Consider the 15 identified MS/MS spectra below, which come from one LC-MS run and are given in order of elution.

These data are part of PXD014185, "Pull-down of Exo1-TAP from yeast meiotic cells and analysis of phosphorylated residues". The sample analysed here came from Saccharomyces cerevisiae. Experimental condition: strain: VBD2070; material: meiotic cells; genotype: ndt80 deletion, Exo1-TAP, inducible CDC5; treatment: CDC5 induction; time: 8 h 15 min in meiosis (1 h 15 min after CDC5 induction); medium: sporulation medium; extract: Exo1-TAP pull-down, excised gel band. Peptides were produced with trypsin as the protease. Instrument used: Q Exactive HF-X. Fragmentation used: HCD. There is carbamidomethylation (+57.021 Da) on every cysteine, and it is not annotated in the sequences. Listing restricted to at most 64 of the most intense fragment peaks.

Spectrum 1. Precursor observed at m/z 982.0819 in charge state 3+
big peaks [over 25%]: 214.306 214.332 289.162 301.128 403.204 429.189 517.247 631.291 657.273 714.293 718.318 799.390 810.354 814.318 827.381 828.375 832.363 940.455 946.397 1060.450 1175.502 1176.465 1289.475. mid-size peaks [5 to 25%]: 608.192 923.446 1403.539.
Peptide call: YHQNNGIINNDGSNNNDNNNSNNNNR
Match probability: 99%
Calculated monoisotopic mass: 2943.2225 Da | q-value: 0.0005 | Source protein: Meiotic activator RIM4 (RIM4, P38741) | Precursor neutral mass: 2943.224 Da
Fragment assignments: 827.381 is b7, 940.455 is b8, 718.318 is y6, 517.247 is y4, 631.291 is y5, 832.363 is y7, 289.162 is y2, 301.128 is b2, 403.204 is y3, 714.293 is b6, 810.354 is b7-NH3, 1060.450 is y9, 946.397 is y8, 429.189 is b3, 657.273 is b5, 923.446 is b8-NH3

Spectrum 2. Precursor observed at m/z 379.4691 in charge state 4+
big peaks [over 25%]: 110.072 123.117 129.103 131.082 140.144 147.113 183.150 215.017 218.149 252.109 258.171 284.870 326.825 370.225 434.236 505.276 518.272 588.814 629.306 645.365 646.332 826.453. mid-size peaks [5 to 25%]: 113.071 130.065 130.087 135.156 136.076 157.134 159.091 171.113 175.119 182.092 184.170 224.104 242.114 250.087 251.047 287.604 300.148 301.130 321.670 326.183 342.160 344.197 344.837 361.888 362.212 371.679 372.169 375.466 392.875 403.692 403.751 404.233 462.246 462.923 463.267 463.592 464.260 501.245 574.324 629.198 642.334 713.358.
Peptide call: KPIGGHVLAHASATR
Match probability: 99%
Calculated monoisotopic mass: 1513.8477 Da | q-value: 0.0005 | Source protein: Meiotic recombination protein DMC1 (DMC1, P25453) | Precursor neutral mass: 1513.847 Da
Fragment assignments: 110.072 is imm H, 505.276 is y5, 434.236 is y4, 588.814 is y12²⁺, 645.365 is y13²⁺, 826.453 is y8, 252.109 is int. GGH, 462.923 is y14³⁺, 175.119 is y1, 713.358 is y7, 462.246 is int. PIGGH, 321.670 is y6²⁺, 642.334 is y6, 463.267 is y9²⁺, 392.875 is y12³⁺

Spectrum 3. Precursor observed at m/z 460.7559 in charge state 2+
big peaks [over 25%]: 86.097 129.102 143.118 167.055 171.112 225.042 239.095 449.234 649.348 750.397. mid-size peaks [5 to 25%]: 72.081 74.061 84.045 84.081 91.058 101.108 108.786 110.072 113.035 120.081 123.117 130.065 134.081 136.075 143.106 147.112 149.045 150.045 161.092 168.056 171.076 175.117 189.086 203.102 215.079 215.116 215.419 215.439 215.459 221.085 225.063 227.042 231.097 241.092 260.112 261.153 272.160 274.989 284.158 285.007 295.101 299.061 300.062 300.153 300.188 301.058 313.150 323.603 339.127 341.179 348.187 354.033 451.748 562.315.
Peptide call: GLTSITSNK
Match probability: 99%
Calculated monoisotopic mass: 919.4975 Da | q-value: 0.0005 | Source protein: Uncharacterized protein YBR225W (YBR225W, P38321) | Precursor neutral mass: 919.497 Da
Fragment assignments: 143.118 is a2, 86.097 is imm L/I, 171.112 is b2, 750.397 is y7, 649.348 is y6, 449.234 is y4, 129.102 is y1-H2O, 74.061 is imm T, 562.315 is y5, 84.081 is imm K-NH3, 147.112 is y1, 348.187 is y3, 451.748 is parent-H2O²⁺, 261.153 is y2, 272.160 is b3, 101.108 is imm K, 341.179 is b4-H2O

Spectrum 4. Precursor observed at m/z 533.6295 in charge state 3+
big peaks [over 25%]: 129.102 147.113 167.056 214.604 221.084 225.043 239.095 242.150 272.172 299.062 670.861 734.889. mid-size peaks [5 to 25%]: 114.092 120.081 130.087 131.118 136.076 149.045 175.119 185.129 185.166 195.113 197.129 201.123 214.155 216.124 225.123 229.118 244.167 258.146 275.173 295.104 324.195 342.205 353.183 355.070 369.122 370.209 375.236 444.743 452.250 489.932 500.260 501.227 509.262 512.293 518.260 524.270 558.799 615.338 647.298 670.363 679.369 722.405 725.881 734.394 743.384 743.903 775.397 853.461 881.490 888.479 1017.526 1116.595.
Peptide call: IQQLVEIKENEQK
Match probability: 99%
Calculated monoisotopic mass: 1597.8675 Da | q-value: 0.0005 | Source protein: Synaptonemal complex protein ZIP1 (ZIP1, P31111) | Precursor neutral mass: 1597.867 Da
Fragment assignments: 670.861 is y11-NH3²⁺, 242.150 is b2, 129.102 is y1-H2O, 734.889 is y12-NH3²⁺, 147.113 is y1, 670.363 is y11-H2O²⁺, 775.397 is y6, 1017.526 is y8, 225.123 is b2-NH3, 1116.595 is y9, 214.155 is a2, 679.369 is y11²⁺, 647.298 is y5, 558.799 is y9²⁺, 615.338 is y10²⁺, 353.183 is b3-NH3, 130.087 is y1-NH3, 370.209 is b3, 734.394 is y12-H2O²⁺, 888.479 is y7, 518.260 is y4, 275.173 is y2, 258.146 is y2-NH3, 500.260 is y8-H2O²⁺, 444.743 is y7²⁺, 229.118 is int. VE, 509.262 is y8²⁺, 501.227 is y4-NH3, 324.195 is int. LVE-H2O, 201.123 is int. VE-CO, 342.205 is int. LVE

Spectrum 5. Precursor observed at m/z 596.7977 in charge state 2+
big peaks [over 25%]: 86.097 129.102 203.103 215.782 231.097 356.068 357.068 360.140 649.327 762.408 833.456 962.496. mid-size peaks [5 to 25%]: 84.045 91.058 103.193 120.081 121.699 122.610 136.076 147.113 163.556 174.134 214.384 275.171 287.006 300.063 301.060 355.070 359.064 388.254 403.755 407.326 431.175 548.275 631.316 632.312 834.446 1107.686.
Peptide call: TEEALTCLQK
Match probability: 99%
Calculated monoisotopic mass: 1191.5805 Da | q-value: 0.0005 | Source protein: Sporulation-specific protein 22 (SPO22, P40511) | Precursor neutral mass: 1191.581 Da
Fragment assignments: 203.103 is a2, 231.097 is b2, 962.496 is y8, 649.327 is y5, 833.456 is y7, 86.097 is imm L/I, 360.140 is b3, 129.102 is y1-H2O, 762.408 is y6, 147.113 is y1, 631.316 is y5-H2O, 632.312 is y5-NH3, 431.175 is b4, 275.171 is y2, 388.254 is y3, 84.045 is imm E-H2O

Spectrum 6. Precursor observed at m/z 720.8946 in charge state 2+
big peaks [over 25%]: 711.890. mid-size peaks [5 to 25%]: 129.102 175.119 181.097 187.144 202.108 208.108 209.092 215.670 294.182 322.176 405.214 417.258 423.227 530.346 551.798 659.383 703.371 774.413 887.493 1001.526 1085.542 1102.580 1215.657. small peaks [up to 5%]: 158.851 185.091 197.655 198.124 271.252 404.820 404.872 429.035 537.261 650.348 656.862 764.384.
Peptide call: QPLTNIDEINKR
Match probability: 99%
Calculated monoisotopic mass: 1439.7732 Da | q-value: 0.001 | Source protein: DNA mismatch repair protein MSH2 (MSH2, P25847) | Precursor neutral mass: 1439.775 Da
Fragment assignments: 711.890 is parent-H2O²⁺, 774.413 is y6, 887.493 is y7, 659.383 is y5, 1001.526 is y8, 551.798 is y9²⁺, 175.119 is y1, 209.092 is b2-NH3, 208.108 is b2-H2O, 1215.657 is y10, 1102.580 is y9, 423.227 is b4-NH3, 417.258 is y3, 530.346 is y4, 322.176 is b3-NH3, 1085.542 is y9-NH3, 656.862 is y11²⁺, 764.384 is b7-H2O, 650.348 is b6-NH3, 537.261 is b5-NH3, 198.124 is a2

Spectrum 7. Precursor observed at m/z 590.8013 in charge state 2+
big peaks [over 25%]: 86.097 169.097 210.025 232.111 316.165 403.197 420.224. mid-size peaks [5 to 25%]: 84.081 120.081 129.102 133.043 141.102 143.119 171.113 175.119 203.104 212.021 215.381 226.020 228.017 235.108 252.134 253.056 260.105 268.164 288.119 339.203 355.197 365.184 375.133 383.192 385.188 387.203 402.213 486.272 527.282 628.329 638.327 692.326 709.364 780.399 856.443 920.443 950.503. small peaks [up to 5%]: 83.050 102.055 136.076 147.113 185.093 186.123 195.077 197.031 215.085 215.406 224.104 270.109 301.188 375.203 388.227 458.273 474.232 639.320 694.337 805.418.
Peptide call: ETGLAASYNVR
Match probability: 99%
Calculated monoisotopic mass: 1179.5884 Da | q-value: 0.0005 | Source protein: Importin subunit beta-5 (KAP114, P53067) | Precursor neutral mass: 1179.588 Da
Fragment assignments: 86.097 is imm L/I, 780.399 is y7, 709.364 is y6, 638.327 is y5, 950.503 is y9, 383.192 is b4-H2O, 175.119 is y1, 288.119 is b3, 203.104 is a2, 136.076 is imm Y, 270.109 is b3-H2O, 102.055 is a1, 388.227 is y3

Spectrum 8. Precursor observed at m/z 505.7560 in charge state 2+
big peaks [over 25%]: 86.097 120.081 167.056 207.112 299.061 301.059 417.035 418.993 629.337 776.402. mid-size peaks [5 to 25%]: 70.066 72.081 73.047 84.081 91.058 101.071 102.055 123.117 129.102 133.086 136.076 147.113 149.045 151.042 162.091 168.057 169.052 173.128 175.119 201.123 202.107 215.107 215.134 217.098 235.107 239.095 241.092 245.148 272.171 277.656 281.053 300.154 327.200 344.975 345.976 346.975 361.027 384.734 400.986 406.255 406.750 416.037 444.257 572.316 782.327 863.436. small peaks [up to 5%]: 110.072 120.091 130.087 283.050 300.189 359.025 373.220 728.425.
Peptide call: FSFGQATPR
Match probability: 99%
Calculated monoisotopic mass: 1009.4981 Da | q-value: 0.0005 | Source protein: DNA replication licensing factor MCM7 (MCM7, P38132) | Precursor neutral mass: 1009.497 Da
Fragment assignments: 120.081 is imm F, 629.337 is y6, 207.112 is a2, 776.402 is y7, 235.107 is b2, 444.257 is y4, 863.436 is y8, 272.171 is y2, 70.066 is imm P, 175.119 is y1, 572.316 is y5, 101.071 is imm Q, 217.098 is b2-H2O, 277.656 is y5-H2O²⁺, 373.220 is y3

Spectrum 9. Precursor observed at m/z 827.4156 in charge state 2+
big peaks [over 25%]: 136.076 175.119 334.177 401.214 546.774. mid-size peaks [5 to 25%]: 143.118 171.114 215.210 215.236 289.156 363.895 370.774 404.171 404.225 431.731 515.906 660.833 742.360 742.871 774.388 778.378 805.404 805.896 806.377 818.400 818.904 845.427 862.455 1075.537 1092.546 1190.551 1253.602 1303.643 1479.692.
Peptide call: VAYIDTEGTFRPER
Match probability: 90%
Calculated monoisotopic mass: 1652.8158 Da | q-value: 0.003 | Source protein: Meiotic recombination protein DMC1 (DMC1, P25453) | Precursor neutral mass: 1652.817 Da
Fragment assignments: 546.774 is y9²⁺, 136.076 is imm Y, 175.119 is y1, 401.214 is y3, 334.177 is b3, 818.904 is parent-NH3²⁺, 431.731 is y7²⁺, 1190.551 is y10-NH3, 742.360 is y12²⁺, 845.427 is y7-NH3, 862.455 is y7, 1253.602 is b11, 1303.643 is y11-NH3, 660.833 is y11²⁺, 818.400 is parent-H2O²⁺, 171.114 is b2, 1092.546 is y9, 143.118 is a2

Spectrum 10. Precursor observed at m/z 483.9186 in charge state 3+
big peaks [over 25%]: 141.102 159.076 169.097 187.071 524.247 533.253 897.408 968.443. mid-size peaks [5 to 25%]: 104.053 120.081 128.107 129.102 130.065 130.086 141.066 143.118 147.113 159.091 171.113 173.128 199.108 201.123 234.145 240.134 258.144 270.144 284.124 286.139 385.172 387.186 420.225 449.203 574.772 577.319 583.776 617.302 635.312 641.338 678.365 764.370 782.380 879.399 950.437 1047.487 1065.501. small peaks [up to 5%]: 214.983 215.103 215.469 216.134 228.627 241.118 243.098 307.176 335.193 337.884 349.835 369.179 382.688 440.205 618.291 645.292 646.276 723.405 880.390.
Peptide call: GIHYGLMTLETSK
Match probability: 90%
Calculated monoisotopic mass: 1448.7334 Da | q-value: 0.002 | Source protein: Protein RED1 (RED1, P14291) | Precursor neutral mass: 1448.734 Da
Fragment assignments: 171.113 is b2, 234.145 is y2, 147.113 is y1, 129.102 is y1-H2O, 130.086 is y1-NH3, 641.338 is b6, 678.365 is y6, 143.118 is a2, 577.319 is y5, 104.053 is imm M, 216.134 is y2-H2O, 335.193 is y3

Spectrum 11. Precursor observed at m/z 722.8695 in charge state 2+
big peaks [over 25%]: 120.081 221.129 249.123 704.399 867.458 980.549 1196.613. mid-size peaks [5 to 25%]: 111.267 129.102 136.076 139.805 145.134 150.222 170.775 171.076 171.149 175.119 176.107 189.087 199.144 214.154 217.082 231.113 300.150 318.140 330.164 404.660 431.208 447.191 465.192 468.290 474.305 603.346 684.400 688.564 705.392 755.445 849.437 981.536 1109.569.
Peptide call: FTSEIYTESVLR
Match probability: 99%
Calculated monoisotopic mass: 1443.7246 Da | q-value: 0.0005 | Source protein: Carnitine O-acetyltransferase YAT2 (YAT2, P40017) | Precursor neutral mass: 1443.724 Da
Fragment assignments: 867.458 is y7, 1196.613 is y10, 120.081 is imm F, 980.549 is y8, 704.399 is y6, 221.129 is a2, 249.123 is b2, 318.140 is b3-H2O, 136.076 is imm Y, 175.119 is y1, 217.082 is int. SE, 231.113 is b2-H2O, 171.076 is int. TS-H2O, 603.346 is y5, 1109.569 is y9, 474.305 is y4, 189.087 is int. TS, 849.437 is y7-H2O, 330.164 is int. SEI, 465.192 is b4, 447.191 is b4-H2O

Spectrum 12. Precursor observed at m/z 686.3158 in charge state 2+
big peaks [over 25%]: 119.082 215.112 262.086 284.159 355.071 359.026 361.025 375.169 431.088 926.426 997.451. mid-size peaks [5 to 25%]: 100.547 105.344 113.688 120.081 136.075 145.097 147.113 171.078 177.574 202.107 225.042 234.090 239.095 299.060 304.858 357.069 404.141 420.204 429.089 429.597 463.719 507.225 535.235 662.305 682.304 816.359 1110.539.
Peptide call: TCIAPFFDDASK
Match probability: 99%
Calculated monoisotopic mass: 1370.6177 Da | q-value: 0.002 | Source protein: Leucine--tRNA ligase, mitochondrial (NAM2, P11325) | Precursor neutral mass: 1370.617 Da
Fragment assignments: 262.086 is b2, 926.426 is y8, 997.451 is y9, 375.169 is b3, 1110.539 is y10, 682.304 is y6, 420.204 is y4, 120.081 is imm F, 234.090 is a2, 507.225 is int. PFFD, 535.235 is y5, 463.719 is y8²⁺, 147.113 is y1

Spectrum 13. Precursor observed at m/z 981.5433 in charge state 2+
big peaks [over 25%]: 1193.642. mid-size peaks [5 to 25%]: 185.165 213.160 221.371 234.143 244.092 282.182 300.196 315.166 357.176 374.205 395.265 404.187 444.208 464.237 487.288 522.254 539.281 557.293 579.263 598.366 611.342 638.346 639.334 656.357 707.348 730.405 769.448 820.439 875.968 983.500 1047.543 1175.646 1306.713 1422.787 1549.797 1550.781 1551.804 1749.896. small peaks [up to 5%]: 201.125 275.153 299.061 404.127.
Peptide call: IVSLNEIPLYLKDTESK
Match probability: 99%
Calculated monoisotopic mass: 1961.0721 Da | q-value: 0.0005 | Source protein: Exodeoxyribonuclease 1 (EXO1, P39875) | Precursor neutral mass: 1961.072 Da
Fragment assignments: 1193.642 is y10, 444.208 is int. SLNE, 656.357 is b6, 300.196 is b3, 185.165 is a2, 213.160 is b2, 357.176 is int. LNE, 1306.713 is y11, 639.334 is b6-NH3, 707.348 is y6, 282.182 is b3-H2O, 395.265 is b4-H2O, 1549.797 is y13, 983.500 is y8, 234.143 is y2, 769.448 is b7, 315.166 is int. SLN, 244.092 is int. NE, 638.346 is b6-H2O, 579.263 is y5, 374.205 is int. PLY, 464.237 is y4, 820.439 is y7, 1749.896 is y15, 1175.646 is y10-H2O, 730.405 is int. PLYLKD, 487.288 is int. IPLY, 201.125 is int. SL

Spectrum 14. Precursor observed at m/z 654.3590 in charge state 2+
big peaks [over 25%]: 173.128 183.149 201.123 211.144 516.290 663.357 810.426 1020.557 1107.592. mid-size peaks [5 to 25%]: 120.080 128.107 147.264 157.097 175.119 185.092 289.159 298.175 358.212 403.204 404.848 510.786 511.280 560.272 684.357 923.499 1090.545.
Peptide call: SISPIFFINNR
Match probability: 99%
Calculated monoisotopic mass: 1306.7034 Da | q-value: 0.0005 | Source protein: DNA mismatch repair protein MLH1 (MLH1, P38920) | Precursor neutral mass: 1306.703 Da
Fragment assignments: 810.426 is y6, 173.128 is a2, 201.123 is b2, 663.357 is y5, 1020.557 is y8, 183.149 is int. PI-CO, 211.144 is int. PI, 1107.592 is y9, 516.290 is y4, 923.499 is y7, 510.786 is y8²⁺, 185.092 is int. SP, 403.204 is y3, 120.080 is imm F, 157.097 is int. SP-CO, 298.175 is int. ISP, 175.119 is y1, 289.159 is y2, 358.212 is int. PIF

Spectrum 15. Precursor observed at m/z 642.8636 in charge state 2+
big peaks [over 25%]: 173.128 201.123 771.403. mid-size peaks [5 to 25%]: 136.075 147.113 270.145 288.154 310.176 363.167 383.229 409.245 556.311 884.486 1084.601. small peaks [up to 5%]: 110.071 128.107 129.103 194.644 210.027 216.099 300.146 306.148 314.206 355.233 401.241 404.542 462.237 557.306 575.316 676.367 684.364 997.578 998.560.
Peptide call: SISLLSQFVYK
Match probability: 99%
Calculated monoisotopic mass: 1283.7125 Da | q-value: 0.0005 | Source protein: Exodeoxyribonuclease 1 (EXO1, P39875) | Precursor neutral mass: 1283.713 Da
Fragment assignments: 173.128 is a2, 201.123 is b2, 771.403 is y6, 1084.601 is y9, 884.486 is y7, 270.145 is b3-H2O, 288.154 is b3, 310.176 is y2, 383.229 is b4-H2O, 147.113 is y1, 136.075 is imm Y, 363.167 is int. SQF, 409.245 is y3, 556.311 is y4, 129.103 is y1-H2O, 401.241 is b4, 462.237 is int. SQFV, 997.578 is y8, 216.099 is int. SQ, 314.206 is int. ISL, 684.364 is y5